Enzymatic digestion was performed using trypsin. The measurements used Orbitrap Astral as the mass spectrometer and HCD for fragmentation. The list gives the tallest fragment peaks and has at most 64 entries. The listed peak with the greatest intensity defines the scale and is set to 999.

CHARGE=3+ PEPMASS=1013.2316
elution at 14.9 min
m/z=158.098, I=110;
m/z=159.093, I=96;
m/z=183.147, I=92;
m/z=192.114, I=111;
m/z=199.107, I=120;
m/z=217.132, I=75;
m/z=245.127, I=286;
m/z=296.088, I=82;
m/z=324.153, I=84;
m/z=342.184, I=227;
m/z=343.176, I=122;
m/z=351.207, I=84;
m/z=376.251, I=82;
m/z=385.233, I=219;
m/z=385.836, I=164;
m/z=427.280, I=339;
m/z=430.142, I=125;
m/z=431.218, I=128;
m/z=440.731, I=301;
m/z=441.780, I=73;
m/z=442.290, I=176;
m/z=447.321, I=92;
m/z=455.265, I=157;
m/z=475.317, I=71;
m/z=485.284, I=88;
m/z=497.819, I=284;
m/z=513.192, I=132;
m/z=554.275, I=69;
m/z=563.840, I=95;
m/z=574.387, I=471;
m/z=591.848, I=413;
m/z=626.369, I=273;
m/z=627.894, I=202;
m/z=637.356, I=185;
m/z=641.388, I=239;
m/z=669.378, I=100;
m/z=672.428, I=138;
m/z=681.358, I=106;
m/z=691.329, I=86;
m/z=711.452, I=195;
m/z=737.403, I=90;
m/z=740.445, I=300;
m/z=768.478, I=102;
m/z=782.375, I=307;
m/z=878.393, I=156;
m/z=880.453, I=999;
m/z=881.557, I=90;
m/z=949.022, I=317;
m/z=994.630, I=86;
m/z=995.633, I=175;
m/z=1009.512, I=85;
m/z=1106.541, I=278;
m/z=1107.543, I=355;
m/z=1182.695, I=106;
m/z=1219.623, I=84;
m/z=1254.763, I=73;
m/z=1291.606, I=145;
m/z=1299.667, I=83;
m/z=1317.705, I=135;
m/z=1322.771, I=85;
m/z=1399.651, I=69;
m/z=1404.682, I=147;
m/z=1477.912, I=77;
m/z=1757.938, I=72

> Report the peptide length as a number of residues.
The peptide is 23 residues long.

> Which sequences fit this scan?
[TMTpro]-AVVHGILMGVPVPFPIPEPDGC[Carbamidomethyl]K[TMTpro], 99%

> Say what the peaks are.
int(PEP) = 324.153 | int(PFP) = 342.184 | b1 = 376.251 | int(PDGC[Carbamidomethyl]) = 430.142 | y5²⁺ = 440.731 | a2 = 447.321 | int(PFPI) = 455.265 | b2 = 475.317 | b7²⁺ = 497.819 | b3 = 574.387 | b9²⁺ = 591.848 | b10²⁺ = 641.388 | int(PFPIPE) = 681.358 | b4 = 711.452 | b5 = 768.478 | y5 = 880.453 | b6 = 881.557 | b7 = 994.630 | y6 = 1009.512 | y7 = 1106.541 | y7+i = 1107.543 | b9 = 1182.695 | y8 = 1219.623 | y9-NH3 = 1299.667 | b12 = 1477.912